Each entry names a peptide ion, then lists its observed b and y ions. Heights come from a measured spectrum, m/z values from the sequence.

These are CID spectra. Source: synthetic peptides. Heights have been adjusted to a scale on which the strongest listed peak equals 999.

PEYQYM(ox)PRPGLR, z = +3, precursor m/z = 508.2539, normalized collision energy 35
173.116	2	y3^2+
175.119	19	y1
221.642	1	y4^2+
227.103	207	b2
288.203	6	y2
345.224	2	y3
348.219	30	y6^2+
390.166	61	b3
421.737	42	y7^2+
442.277	36	y4
503.269	91	y8^2+
518.225	14	b4
541.242	8	b8^2+
567.298	192	y9^2+
589.769	3	b9^2+
618.279	20	b10^2+
648.830	999	y10^2+
674.821	22	b11^2+
681.288	47	b5
695.431	6	y6
713.351	237	y11^2+
828.323	7	b6
842.466	5	y7

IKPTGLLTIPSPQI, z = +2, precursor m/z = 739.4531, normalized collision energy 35
242.186	41	b2
260.160	7	y2
339.239	6	b3
357.213	420	y3
362.242	1	b7^2+
440.287	3	b4
444.245	32	y4
497.308	26	b5
517.834	1	b10^2+
541.298	782	y5
561.350	3	b11^2+
610.392	118	b6
654.382	181	y6
673.906	119	b13^2+
682.911	44	y13^2+
723.476	133	b7
755.430	25	y7
824.524	213	b8
868.514	96	y8
937.608	999	b9
981.598	7	y9
1034.661	23	b10
1038.619	16	y10
1121.693	265	b11
1139.667	5	y11
1218.746	31	b12
1236.720	258	y12
1346.804	4	b13
1364.815	2	y13

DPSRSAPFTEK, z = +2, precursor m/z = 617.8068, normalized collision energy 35
213.087	1	b2
272.130	1	b5^2+
276.155	7	y2
300.119	1	b3
307.648	1	b6^2+
311.166	1	y5^2+
356.175	2	b7^2+
377.203	12	y3
390.200	1	y7^2+
429.709	2	b8^2+
456.220	3	b4
468.251	1	y8^2+
480.233	4	b9^2+
511.767	32	y9^2+
524.271	3	y4
543.252	3	b5
544.754	3	b10^2+
560.293	999	y10^2+
614.289	1	b6
621.324	7	y5
692.361	4	y6
711.342	2	b7
779.393	9	y7
858.410	14	b8
935.495	1	y8
959.458	14	b9
1022.527	1	y9
1088.501	25	b10
1119.579	1	y10

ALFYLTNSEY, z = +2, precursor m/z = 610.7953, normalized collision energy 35
182.081	283	y1
185.128	20	b2
311.124	97	y2
332.197	211	b3
398.156	183	y3
495.260	679	b4
512.199	693	y4
608.344	3	b5
613.246	1	y5
709.392	602	b6
726.330	513	y6
823.435	164	b7
889.394	285	y7
910.467	79	b8
1036.462	46	y8
1039.510	999	b9